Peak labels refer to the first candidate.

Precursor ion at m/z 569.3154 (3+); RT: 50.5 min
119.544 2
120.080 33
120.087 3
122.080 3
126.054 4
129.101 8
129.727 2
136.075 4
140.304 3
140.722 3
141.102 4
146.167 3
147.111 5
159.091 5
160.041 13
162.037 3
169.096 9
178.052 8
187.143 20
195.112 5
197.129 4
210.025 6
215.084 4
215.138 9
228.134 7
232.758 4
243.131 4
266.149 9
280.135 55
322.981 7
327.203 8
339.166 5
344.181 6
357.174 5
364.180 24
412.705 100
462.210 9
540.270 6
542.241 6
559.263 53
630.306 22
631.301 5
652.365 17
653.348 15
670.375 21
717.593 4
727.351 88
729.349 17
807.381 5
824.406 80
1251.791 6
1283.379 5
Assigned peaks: y8^2 (412.705) | y7 (727.351) | y8 (824.406) | y5^2 (280.135) | y5 (559.263) | y7^2 (364.180) | y6 (630.306) | b6 (670.375) | a2 (187.143) | b6-18 (652.365) | b6-17 (653.348) | b2 (215.138) | internal-PA (169.096) | y4 (462.210) | internal-PPA (266.149) | internal-LNV (327.203) | internal-LN (228.134) | b3 (344.181) | y5-17 (542.241) | internal-ELN-18 (339.166) | y8-17 (807.381) | internal-ELN (357.174) | internal-PP (195.112) | internal-PA-28 (141.102) | internal-LE (243.131) | b2-18 (197.129)
Potential peptides:
- TLELNVLVPPAPPSCR, probability 99%
Modified residues: none | Monoisotopic mass: 1704.9233 Da | Precursor error: +0.6 ppm | Protein's organism: Homo sapiens | Order not shown by the fragments: T1-L2, L4-V6, L7-V8, P13-R16

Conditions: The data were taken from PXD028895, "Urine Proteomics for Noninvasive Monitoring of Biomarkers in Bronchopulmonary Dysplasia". Taxonomy: Homo sapiens. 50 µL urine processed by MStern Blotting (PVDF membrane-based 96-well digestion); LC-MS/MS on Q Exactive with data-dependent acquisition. The protease used was trypsin. The mass spectrometer used was Q Exactive, with HCD as the fragmentation method.